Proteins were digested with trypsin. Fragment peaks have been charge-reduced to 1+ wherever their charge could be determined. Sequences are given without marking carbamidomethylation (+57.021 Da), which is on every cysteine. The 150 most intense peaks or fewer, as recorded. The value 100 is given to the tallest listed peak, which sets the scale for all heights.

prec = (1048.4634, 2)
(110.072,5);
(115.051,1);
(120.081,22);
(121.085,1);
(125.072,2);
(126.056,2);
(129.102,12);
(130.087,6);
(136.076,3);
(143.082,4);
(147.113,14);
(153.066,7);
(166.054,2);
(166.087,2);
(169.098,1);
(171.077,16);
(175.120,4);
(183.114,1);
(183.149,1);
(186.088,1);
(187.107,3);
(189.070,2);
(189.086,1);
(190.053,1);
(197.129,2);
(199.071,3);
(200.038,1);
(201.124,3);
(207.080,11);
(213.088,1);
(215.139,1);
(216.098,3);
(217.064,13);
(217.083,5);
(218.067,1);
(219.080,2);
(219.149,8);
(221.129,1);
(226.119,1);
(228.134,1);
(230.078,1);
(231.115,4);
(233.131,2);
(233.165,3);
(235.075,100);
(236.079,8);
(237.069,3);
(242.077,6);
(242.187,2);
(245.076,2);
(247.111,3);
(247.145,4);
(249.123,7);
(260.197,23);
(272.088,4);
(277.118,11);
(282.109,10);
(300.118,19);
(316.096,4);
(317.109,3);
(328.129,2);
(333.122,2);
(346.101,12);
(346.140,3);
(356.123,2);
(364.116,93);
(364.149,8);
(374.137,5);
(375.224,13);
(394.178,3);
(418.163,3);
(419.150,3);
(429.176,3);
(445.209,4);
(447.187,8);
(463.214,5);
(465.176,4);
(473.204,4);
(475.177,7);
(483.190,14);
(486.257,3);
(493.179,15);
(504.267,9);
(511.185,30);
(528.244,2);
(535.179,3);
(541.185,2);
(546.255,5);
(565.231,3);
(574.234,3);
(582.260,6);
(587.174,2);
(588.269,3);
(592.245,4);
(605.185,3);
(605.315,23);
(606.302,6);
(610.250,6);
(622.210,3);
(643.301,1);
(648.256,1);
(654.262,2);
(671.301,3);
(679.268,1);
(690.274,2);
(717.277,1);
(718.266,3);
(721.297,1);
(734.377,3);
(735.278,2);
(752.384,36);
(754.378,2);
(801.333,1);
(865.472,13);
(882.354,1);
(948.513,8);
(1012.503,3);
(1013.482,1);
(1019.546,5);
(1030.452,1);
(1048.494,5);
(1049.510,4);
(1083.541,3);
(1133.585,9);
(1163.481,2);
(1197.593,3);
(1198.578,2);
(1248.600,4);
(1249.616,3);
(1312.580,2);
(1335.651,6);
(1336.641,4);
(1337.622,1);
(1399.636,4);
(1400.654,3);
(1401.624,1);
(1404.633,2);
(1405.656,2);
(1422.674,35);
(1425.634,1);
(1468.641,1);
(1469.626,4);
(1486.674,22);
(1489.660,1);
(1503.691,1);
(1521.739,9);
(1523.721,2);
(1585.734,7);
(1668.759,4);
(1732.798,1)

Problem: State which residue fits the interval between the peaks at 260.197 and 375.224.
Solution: A residue mass of 115.027, that of aspartate (D), matches the observed gap of 115.027.

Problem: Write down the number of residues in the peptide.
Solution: The peptide has 18 residues.

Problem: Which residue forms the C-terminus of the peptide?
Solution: Lysine [K].

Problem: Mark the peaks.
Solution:
imm F	120.081
imm F iso1	121.085
y1-H2O	129.102
y1-NH3	130.087
y1	147.113
int VS-H2O	169.098
b2-CH4SO	171.077
int NA	186.088
int VS	187.107
int SE-CO	189.086
int SE-H2O	199.071
a2	207.080
b2-H2O	217.064
int SE	217.083
b2-H2O iso1	218.067
int AM(+15.99)	219.080
int FV-CO	219.149
int FT-CO	221.129
int DN	230.078
int FT-H2O	231.115
b2	235.075
b2 iso1	236.079
y2-H2O	242.187
int ED	245.076
int FV	247.145
int FT	249.123
y2	260.197
int EF	277.118
b3-CH4SO	300.118
int SDN	317.109
int NAM(+15.99)	333.122
int SEF-H2O	346.140
b3	364.116
int SEF	364.149
y3	375.224
b4-CH4SO	447.187
int SEFV	463.214
a4	483.190
y4-H2O	486.257
b4-H2O	493.179
y4	504.267
b4	511.185
b5-CH4SO	546.255
a5	582.260
b5-H2O	592.245
y5	605.315
b5	610.250
y6-H2O	734.377
y6	752.384
y7	865.472
y8-CH4SO	948.513
y8	1012.503
y9-CH4SO	1019.546
y9	1083.541
y10-CH4SO	1133.585
y10	1197.593
y10 iso1	1198.578
y11-CH4SO	1248.600
y11-CH4SO iso1	1249.616
y12-CH4SO	1335.651
y12-CH4SO iso1	1336.641
y12	1399.636
y12 iso1	1400.654
y13-CH4SO	1422.674
y13	1486.674
y14-CH4SO	1521.739
y14	1585.734
y15	1732.798

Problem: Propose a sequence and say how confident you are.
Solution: M(+15.99)SEFVSSDNAM(+15.99)IFTEDLK
Estimated probability: 0.99
Next best: none

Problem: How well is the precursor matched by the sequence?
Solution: The m/z calculates to 1048.4636, so the error is -0.2 ppm.